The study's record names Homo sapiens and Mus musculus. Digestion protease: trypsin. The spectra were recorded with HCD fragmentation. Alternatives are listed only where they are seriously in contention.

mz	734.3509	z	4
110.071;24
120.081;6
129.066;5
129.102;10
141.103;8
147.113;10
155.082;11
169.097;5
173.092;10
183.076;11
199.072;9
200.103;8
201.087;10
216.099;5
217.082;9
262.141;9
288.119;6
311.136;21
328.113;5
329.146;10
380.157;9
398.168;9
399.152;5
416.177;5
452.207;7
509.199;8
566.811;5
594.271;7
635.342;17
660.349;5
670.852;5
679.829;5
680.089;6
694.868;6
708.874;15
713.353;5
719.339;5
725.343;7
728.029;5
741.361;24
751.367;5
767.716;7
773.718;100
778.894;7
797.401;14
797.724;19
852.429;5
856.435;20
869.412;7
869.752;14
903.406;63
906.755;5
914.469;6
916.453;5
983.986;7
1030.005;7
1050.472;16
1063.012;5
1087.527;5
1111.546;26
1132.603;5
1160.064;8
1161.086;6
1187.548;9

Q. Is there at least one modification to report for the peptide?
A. No reportable modification.

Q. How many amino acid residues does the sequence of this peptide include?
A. The peptide has 27 residues.

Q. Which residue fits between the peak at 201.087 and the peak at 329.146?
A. Spacing 128.059 -> glutamine (Q), residue mass 128.059.

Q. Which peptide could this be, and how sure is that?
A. EAQSEAPPSAPDRANLLHFPSAQEEDK
Match confidence: confident, 99%
Runners-up: none

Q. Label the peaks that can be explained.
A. 147.113 y1 +K, 262.141 y2 +D, 903.406 y8, 452.207 y8^2, 1050.472 y9 +F, 594.271 y10^2 +H, 983.986 y17^2, 1063.012 y19^2 +SA, 1111.546 y20^2 +P, 741.361 y20^3, 1160.064 y21^2 +P, 773.718 y21^3, 797.401 y22^3 +A, 201.087 b2 +EA, 329.146 b3 +Q, 416.177 b4 +S, 129.102 y1-H2O, 183.076 b2-H2O, 311.136 b3-H2O, 398.168 b4-H2O, 399.152 b4-NH3, 173.092 a2, 141.103 AP-CO internal, 169.097 AP internal, 199.072 SE-H2O internal, 200.103 AQ internal, 216.099 QS internal, 217.082 SE internal, 288.119 SEA internal, 110.071 imm. H, 120.081 imm. F

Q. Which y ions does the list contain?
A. y1, y2, y8, y9, y10, y17, y19, y20, y21 and y22.

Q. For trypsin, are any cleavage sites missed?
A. 1, C-terminal to R13.

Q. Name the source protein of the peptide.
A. TP53-binding protein 1 (Tp53bp1, P70399, Mus musculus), residues 1037 to 1063; it is shared, with other genes numbering 1.

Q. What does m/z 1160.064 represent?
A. The peak at m/z 1160.064 is y21^2: the last 21 residues (PPSAPDRANLLHFPSAQEEDK), charge 2+.